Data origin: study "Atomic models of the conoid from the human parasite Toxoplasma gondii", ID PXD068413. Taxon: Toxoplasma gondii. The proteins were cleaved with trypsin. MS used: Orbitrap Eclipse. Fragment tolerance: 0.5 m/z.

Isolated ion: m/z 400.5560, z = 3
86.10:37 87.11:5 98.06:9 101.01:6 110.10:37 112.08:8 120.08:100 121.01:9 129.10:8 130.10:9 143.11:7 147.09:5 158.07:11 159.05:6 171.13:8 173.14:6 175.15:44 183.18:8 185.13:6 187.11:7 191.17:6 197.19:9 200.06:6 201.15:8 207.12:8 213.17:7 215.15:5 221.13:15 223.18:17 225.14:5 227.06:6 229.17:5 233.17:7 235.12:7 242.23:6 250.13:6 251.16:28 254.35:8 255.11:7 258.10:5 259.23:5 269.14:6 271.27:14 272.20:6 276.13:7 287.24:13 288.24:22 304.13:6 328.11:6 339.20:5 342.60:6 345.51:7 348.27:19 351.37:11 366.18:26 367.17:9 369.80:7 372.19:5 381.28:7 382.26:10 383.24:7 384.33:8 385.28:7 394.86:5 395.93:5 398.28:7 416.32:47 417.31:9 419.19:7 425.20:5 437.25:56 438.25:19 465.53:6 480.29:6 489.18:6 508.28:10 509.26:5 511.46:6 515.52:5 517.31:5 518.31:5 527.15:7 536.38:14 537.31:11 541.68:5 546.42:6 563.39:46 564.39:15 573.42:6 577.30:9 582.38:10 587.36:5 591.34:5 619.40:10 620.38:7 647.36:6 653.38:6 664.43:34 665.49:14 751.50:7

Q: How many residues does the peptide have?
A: A total of 10 residues.

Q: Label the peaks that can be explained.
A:
m/z 120.08: F immonium
m/z 437.25: b(4)
m/z 416.32: y(3)
m/z 563.39: y(4)
m/z 175.15: y(1)
m/z 110.10: H immonium
m/z 86.10: L/I immonium
m/z 664.43: y(5)
m/z 251.16: b(2)
m/z 366.18: b(3)
m/z 288.24: y(2)
m/z 348.27: b(3)-H2O
m/z 438.25: b(4) 13C
m/z 223.18: a(2)
m/z 564.39: y(4) 13C
m/z 536.38: b(5)
m/z 665.49: y(5) 13C
m/z 382.26: y(6)++
m/z 417.31: y(3) 13C
m/z 367.17: b(3) 13C
m/z 419.19: b(4)-H2O
m/z 233.17: b(2)-H2O

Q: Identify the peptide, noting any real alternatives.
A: HLDAVTFQLR
Estimated probability: 99%
Next best: none

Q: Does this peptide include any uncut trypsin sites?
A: None.

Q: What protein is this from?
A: Uncharacterized protein (TGME49_258090, S8GBZ2), residues 606 to 615.

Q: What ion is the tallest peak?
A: m/z 120.08 is due to F immonium, that is, the immonium ion of phenylalanine.